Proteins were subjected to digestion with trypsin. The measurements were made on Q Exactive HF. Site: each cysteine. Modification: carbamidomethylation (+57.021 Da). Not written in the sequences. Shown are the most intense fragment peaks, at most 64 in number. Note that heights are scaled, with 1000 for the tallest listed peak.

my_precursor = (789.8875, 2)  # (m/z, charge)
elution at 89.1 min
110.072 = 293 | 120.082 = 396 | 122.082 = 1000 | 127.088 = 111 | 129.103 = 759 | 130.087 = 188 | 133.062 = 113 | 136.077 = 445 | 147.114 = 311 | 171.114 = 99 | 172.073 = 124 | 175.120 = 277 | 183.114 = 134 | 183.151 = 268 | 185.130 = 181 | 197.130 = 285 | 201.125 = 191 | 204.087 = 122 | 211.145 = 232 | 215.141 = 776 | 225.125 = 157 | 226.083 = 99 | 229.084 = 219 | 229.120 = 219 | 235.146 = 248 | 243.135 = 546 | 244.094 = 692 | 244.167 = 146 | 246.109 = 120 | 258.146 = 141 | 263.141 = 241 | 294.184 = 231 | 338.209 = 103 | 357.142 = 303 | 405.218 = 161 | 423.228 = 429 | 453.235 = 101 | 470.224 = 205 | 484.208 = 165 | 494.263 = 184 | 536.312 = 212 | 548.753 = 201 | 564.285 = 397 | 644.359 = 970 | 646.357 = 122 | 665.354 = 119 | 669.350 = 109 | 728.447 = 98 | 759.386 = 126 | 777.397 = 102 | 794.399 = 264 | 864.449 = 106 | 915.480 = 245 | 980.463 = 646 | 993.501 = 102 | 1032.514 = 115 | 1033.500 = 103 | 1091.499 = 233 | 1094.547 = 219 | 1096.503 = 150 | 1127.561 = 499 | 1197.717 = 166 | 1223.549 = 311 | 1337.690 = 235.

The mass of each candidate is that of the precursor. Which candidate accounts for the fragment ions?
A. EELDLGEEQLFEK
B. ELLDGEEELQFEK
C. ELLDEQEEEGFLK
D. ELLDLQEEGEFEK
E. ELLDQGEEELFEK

Answer: E

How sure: confident
Matched peaks:
- 215.141: a2
- 129.103: y1-H2O
- 980.463: y8
- 243.135: b2
- 423.228: y3
- 120.082: immonium F
- 147.114: y1
- 1223.549: y10
- 794.399: y6
- 1091.499: y9-NH3
- 536.312: y4
- 130.087: y1-NH3
- 405.218: y3-H2O
- 225.125: b2-H2O
- 258.146: y2-H2O
- 665.354: y5
- 338.209: b3-H2O
- 453.235: b4-H2O
Probably mixed in: KIPLPDGVDPLCVR (2+), giving y1 175.120, y5 644.359, y6 759.386, y8 915.480, y10 1127.561, y12 1337.690